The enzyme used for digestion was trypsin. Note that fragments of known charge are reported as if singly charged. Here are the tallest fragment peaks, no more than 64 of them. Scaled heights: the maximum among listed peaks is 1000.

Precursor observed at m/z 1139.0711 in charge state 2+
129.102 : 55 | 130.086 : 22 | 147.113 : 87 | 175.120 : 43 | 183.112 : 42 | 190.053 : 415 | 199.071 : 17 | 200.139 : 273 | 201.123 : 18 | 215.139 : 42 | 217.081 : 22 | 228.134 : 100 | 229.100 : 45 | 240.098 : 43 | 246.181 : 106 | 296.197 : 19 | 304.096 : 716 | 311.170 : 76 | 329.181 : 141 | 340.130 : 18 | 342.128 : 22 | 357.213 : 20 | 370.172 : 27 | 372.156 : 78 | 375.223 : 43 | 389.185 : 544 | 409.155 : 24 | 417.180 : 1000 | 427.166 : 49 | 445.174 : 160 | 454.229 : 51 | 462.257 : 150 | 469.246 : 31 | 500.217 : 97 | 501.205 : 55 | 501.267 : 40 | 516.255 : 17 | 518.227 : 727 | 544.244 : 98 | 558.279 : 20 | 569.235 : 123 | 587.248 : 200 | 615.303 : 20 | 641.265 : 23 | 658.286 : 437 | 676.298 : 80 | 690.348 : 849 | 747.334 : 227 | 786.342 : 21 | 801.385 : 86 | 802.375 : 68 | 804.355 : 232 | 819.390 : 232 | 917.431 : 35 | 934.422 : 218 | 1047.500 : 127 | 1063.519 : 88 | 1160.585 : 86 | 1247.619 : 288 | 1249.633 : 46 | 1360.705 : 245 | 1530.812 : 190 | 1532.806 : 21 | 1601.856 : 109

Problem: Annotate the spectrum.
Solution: y1 = 147.11, y2 = 246.18, y3 = 375.22, y4 = 462.26, y6 = 690.35, y7 = 819.39, y8 = 934.42, y9 = 1047.50, y10 = 1160.59, y11 = 1247.62, y12 = 1360.71, y14 = 1530.81, y15 = 1601.86, b1 = 190.05, b2 = 304.10, b3 = 417.18, b4 = 518.23, b6 = 676.30, b7 = 747.33, b8 = 804.36, b9 = 917.43, y1-H2O = 129.10, y1-NH3 = 130.09, y3-H2O = 357.21, y7-H2O = 801.39, y11-H2O++ = 615.30, b2-CH4SO = 240.10, b4-CH4SO = 454.23, b4-H2O = 500.22, b4-NH3 = 501.21, b5-H2O = 587.25, b6-H2O = 658.29, b8-H2O = 786.34, a3 = 389.19, int IS-H2O = 183.11, int SE-H2O = 199.07, int NI-CO = 200.14, int IS = 201.12, int IT = 215.14, int SE = 217.08, int NI = 228.13, int PM = 229.10, int NIT-H2O = 311.17, int NIT = 329.18, int DEP = 342.13, int EPMS = 445.17, int PMSEV = 544.24

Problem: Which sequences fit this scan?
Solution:
1. [+42.0106]-M[+15.9949]NITSAAGIISLLDEPMSEVK: 99%

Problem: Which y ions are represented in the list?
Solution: y1, y2, y3, y4, y6, y7, y8, y9, y10, y11, y12, y14 and y15.

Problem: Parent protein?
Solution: 26S proteasome non-ATPase regulatory subunit 1 (LOC118267453, A0A2H1W0Q6, Spodoptera frugiperda), residues 1 to 21.

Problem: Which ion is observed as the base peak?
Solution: Ion: b3. m/z: 417.180. Corresponds to the first 3 residues (MNI), charge 1+.

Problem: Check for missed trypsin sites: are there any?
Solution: No.